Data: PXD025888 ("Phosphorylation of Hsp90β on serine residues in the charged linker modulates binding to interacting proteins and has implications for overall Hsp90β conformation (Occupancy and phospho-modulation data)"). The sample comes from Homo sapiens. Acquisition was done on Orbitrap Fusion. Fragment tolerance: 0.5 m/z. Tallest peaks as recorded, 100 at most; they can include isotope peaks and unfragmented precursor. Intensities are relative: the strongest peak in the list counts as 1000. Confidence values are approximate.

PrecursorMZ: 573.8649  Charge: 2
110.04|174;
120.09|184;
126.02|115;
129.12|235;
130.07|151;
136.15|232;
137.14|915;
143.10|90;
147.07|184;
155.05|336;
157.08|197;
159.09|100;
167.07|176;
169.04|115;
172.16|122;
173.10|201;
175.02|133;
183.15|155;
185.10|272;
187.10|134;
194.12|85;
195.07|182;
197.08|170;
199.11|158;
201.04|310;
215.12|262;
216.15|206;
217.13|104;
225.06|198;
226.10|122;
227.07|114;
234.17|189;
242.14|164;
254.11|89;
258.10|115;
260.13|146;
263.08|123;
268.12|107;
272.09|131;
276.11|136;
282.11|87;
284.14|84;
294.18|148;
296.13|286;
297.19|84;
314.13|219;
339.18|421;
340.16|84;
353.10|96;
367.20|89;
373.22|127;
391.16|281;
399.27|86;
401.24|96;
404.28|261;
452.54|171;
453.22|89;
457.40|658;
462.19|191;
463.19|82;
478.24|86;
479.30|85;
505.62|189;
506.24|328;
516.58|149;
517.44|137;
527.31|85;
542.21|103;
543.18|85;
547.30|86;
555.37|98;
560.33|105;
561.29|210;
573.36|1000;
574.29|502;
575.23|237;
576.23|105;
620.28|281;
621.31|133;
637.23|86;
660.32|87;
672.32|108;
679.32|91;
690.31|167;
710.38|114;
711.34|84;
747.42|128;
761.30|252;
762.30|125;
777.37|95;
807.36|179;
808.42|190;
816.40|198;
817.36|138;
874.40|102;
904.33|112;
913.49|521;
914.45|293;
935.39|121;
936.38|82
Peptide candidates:
  K[Label:13C(6)15N(2)]PPPVPALPSK[Label:13C(6)15N(2)] (99%)
Modified residues: a heavy SILAC label on K1 and a heavy SILAC label on K11
Calculated monoisotopic mass: 1145.7143 Da
Protein: E3 ubiquitin/ISG15 ligase TRIM25 (TRIM25, Q14258)
Location: 392-402
Measured neutral mass: 1145.715 Da
Stretches of unproven order: K1-P2, P4-V5, P6-L8
Fragment ions:
y1	155.05
y2	242.14
y3	339.18
y6	620.28
y8	816.40
y9	913.49
y9++	457.40
b2	234.17
b5	527.31
b8	808.42
y1-H2O	137.14
y2-NH3	225.06
b3-NH3	314.13
y10++ or y5-NH3	506.24
y6 M+1	621.31
y9 M+1	914.45